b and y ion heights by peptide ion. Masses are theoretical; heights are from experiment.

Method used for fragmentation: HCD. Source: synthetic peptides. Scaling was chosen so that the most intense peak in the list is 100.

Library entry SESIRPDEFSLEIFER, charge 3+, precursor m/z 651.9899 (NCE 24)
175.12	7	y1
217.08	33	b2
226.12	1	y3²⁺
282.66	3	y4²⁺
304.11	5	b3
304.16	10	y2
347.18	2	y5²⁺
403.72	10	y6²⁺
447.24	3	y7²⁺
451.23	46	y3
457.71	7	b8²⁺
520.77	3	y8²⁺
531.25	12	b9²⁺
564.31	64	y4
573.30	9	b5
574.76	24	b10²⁺
631.31	10	b11²⁺
691.34	4	y11²⁺
693.36	83	y5
695.83	16	b12²⁺
752.37	2	b13²⁺
769.39	8	y12²⁺
785.38	2	b7
806.44	27	y6
825.93	8	y13²⁺
869.44	100	y14²⁺
893.47	26	y7
914.42	25	b8
933.97	3	y15²⁺
1040.54	3	y8
1061.49	15	b9
1148.52	22	b10
1261.61	6	b11
1390.65	6	b12

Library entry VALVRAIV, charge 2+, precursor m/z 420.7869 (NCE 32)
118.09	10	y1
171.11	29	b2
231.17	2	y2
270.19	1	b5²⁺
284.20	3	b3
458.31	14	y4
539.37	4	b5
557.38	38	y5
610.40	10	b6
670.46	100	y6
723.49	4	b7
741.50	81	y7

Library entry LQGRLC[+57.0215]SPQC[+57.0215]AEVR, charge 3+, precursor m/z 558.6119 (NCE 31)
175.12	7	y1
242.15	14	b2
274.19	22	y2
317.65	4	y5²⁺
364.70	3	b6²⁺
403.23	7	y3
408.21	4	b7²⁺
430.21	31	y7²⁺
455.27	3	b4
456.74	3	b8²⁺
473.72	2	y8²⁺
474.27	19	y4
520.77	4	b9²⁺
568.36	2	b5
634.30	52	y5
636.30	5	b11²⁺
716.84	100	y12²⁺
728.39	4	b6
762.36	15	y6
780.87	51	y13²⁺
815.42	23	b7
859.41	22	y7
946.44	5	y8
1040.53	4	b9

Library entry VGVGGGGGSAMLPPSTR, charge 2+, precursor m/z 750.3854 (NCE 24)
175.12	2	y1
313.19	2	b4
370.21	2	b5
460.25	5	y4
537.27	2	y11²⁺
557.30	100	y5
622.81	7	y14²⁺
628.30	2	b9
670.39	12	y6
672.34	5	y15²⁺
699.34	3	b10
700.85	4	y16²⁺
801.43	9	y7
830.38	7	b11
872.47	7	y8
943.47	39	b12
959.50	5	y9
1016.52	5	y10
1040.52	2	b13
1073.54	5	y11
1130.56	5	y12
1187.58	5	y13
1244.61	8	y14

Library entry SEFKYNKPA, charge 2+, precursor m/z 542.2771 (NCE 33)
187.11	100	y2
217.08	37	b2
315.20	8	y3
434.24	21	y7²⁺
592.31	20	y5
655.31	16	b5
720.40	7	y6
769.35	11	b6
867.47	10	y7
897.45	17	b7

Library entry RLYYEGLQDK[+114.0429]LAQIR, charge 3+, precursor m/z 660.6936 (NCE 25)
175.12	30	y1
270.19	4	b2
288.20	26	y2
363.18	5	b5²⁺
391.70	9	b6²⁺
416.26	43	y3
421.76	29	y6²⁺
433.26	13	b3
448.24	8	b7²⁺
479.28	32	y7²⁺
487.30	100	y4
512.27	4	b8²⁺
543.31	22	y8²⁺
569.78	3	b9²⁺
596.32	19	b4
599.85	7	y9²⁺
600.38	90	y5
628.36	16	y10²⁺
690.85	24	b10²⁺
692.88	3	y11²⁺
725.36	36	b5
747.39	20	b11²⁺
774.41	4	y12²⁺
782.38	58	b6
782.91	11	b12²⁺
842.52	17	y6
846.94	11	b13²⁺
895.47	69	b7
903.48	11	b14²⁺
912.49	3	y14²⁺
957.55	40	y7
1023.53	30	b8
1085.61	14	y8
1138.55	19	b9
1255.71	1	y10

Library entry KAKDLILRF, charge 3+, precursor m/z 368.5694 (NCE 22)
166.09	3	y1
200.14	2	b2
218.14	2	y3²⁺
222.13	4	b4²⁺
274.68	8	y4²⁺
278.68	8	b5²⁺
322.19	5	y2
328.23	1	b3
331.22	2	y5²⁺
335.22	8	b6²⁺
435.27	100	y3
443.26	3	b4
452.78	3	y7²⁺
469.81	2	b8²⁺
488.30	20	y8²⁺
548.36	27	y4
556.35	12	b5
661.44	5	y5
669.43	1	b6
776.47	5	y6

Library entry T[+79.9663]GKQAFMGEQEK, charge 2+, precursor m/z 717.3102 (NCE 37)
147.11	31	y1
276.16	29	y2
367.14	1	b3
404.21	29	y3
533.26	16	y4
534.24	4	y9²⁺
566.23	1	b5
590.28	80	y5
598.29	12	y10²⁺
626.80	4	y11²⁺
721.32	69	y6
868.39	81	y7
939.42	100	y8
1067.48	85	y9
1252.60	8	y11

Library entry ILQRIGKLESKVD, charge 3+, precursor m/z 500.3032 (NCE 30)
134.04	21	y1
227.18	20	b2
233.11	10	y2
256.17	3	b4²⁺
345.69	5	y6²⁺
355.23	2	b3
361.21	5	y3
405.27	6	b7²⁺
409.73	3	y7²⁺
438.25	3	y8²⁺
448.24	13	y4
461.81	18	b8²⁺
511.34	5	b4
526.33	3	b9²⁺
572.84	8	y10²⁺
624.42	3	b5
633.90	39	b11²⁺
636.87	95	y11²⁺
681.44	5	b6
683.43	10	b12²⁺
690.37	13	y6
693.41	100	y12²⁺
809.54	14	b7
818.46	2	y7
875.48	3	y8

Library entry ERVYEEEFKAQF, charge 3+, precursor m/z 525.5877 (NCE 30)
166.09	100	y1
385.22	24	b3
493.28	18	y4
548.28	50	b4
640.35	52	y5
677.33	74	b5
806.37	47	b6
935.41	18	b7
1082.48	25	b8

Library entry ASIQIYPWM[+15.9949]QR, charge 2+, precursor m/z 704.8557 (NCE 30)
159.08	4	b2
175.12	4	y1
272.16	7	b3
303.18	5	y2
367.18	11	y5²⁺
400.22	26	b4
448.71	5	y6²⁺
450.21	3	y3
513.30	10	b5
636.29	5	y4
669.34	54	y10²⁺
733.35	100	y5
896.41	87	y6
1009.49	41	y7
1137.55	15	y8

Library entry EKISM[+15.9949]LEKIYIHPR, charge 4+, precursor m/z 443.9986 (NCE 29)
136.59	3	y2²⁺
175.12	28	y1
205.12	14	y3²⁺
258.14	5	b2
261.66	4	y4²⁺
272.17	100	y2
309.52	4	y7³⁺
343.19	8	y5²⁺
371.23	8	b3
390.23	4	y9³⁺
399.73	11	y6²⁺
409.23	47	y3
439.24	11	y10³⁺
458.26	2	b4
463.78	24	y7²⁺
468.26	47	y11³⁺
505.95	37	y12³⁺
522.31	21	y4
528.30	13	y8²⁺
544.80	3	b9²⁺
548.65	5	y13³⁺
584.85	16	y9²⁺
605.30	2	b5
685.38	25	y5
701.88	25	y11²⁺
718.38	4	b6
798.46	7	y6
926.56	2	y7

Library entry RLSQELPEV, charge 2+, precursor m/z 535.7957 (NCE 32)
118.09	10	y1
247.13	4	y2
270.19	1	b2
307.67	3	b5²⁺
344.18	54	y3
357.22	2	b3
364.21	2	b6²⁺
457.27	2	y4
485.28	7	b4
614.33	87	b5
727.41	100	b6
953.51	21	b8

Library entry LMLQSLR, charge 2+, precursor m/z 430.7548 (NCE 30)
175.12	9	y1
245.13	28	b2
288.20	2	y2
308.69	2	y5²⁺
358.22	4	b3
375.24	15	y3
503.29	31	y4
616.38	100	y5
747.42	32	y6